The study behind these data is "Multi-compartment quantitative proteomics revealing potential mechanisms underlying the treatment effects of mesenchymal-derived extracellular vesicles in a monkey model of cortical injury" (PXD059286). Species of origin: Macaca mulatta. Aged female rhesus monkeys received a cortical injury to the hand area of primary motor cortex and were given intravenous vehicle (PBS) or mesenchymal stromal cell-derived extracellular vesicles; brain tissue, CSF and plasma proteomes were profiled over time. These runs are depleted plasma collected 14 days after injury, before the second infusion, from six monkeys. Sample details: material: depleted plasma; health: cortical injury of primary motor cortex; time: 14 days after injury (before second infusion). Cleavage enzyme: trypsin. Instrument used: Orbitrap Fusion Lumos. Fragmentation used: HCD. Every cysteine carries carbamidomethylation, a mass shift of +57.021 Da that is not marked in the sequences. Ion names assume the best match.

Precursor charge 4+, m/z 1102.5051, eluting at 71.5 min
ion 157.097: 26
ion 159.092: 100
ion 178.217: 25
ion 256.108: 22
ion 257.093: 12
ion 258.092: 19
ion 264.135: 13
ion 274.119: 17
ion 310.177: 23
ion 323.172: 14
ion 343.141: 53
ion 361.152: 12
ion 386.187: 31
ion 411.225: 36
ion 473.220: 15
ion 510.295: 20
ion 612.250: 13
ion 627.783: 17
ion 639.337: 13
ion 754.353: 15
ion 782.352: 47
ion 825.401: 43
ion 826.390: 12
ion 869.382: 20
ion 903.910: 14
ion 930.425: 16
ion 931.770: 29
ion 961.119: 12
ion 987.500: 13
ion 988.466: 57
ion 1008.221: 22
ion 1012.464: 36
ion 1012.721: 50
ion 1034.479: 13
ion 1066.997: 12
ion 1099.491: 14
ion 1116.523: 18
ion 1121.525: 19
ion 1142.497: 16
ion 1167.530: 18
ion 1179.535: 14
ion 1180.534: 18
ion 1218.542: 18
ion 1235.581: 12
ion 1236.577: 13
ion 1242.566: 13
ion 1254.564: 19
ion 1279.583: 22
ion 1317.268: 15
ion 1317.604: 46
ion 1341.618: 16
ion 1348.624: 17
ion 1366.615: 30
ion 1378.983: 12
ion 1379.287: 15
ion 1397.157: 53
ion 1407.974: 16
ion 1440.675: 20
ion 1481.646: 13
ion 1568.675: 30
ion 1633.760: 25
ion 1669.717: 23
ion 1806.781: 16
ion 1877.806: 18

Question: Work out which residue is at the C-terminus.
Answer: The residue is lysine (K).

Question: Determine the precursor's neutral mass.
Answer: Neutral mass = 4 × (m/z − 1.00728) = 4405.991 Da.

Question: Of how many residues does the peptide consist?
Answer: The peptide has 39 residues.

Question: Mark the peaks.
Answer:
157.097 → int. GV
159.092 → imm. W
256.108 → b2-H2O
258.092 → int. PC
274.119 → b2
310.177 → y2
323.172 → int. PPQ
343.141 → b3-H2O
361.152 → b3
386.187 → int. PCK
411.225 → y3
473.220 → int. PCKS
510.295 → y4
612.250 → int. PPQCE
639.337 → y5
825.401 → y7
931.770 → y25(3+)
988.466 → y8
1066.997 → y19(2+)
1099.491 → y9-NH3
1116.523 → y9
1142.497 → b10
1235.581 → y22(2+)
1279.583 → y10
1317.268 → y35(3+)
1317.604 → y35(3+)+i
1348.624 → y24(2+)
1366.615 → y11
1397.157 → y25(2+)
1440.675 → y26(2+)
1481.646 → y12
1568.675 → y13
1669.717 → y14
1806.781 → y15
1877.806 → y16

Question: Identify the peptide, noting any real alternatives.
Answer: WSSPPQCEGLPCKSPPEISHGVVAHTSDSYQYGEEVTYK
How sure: firm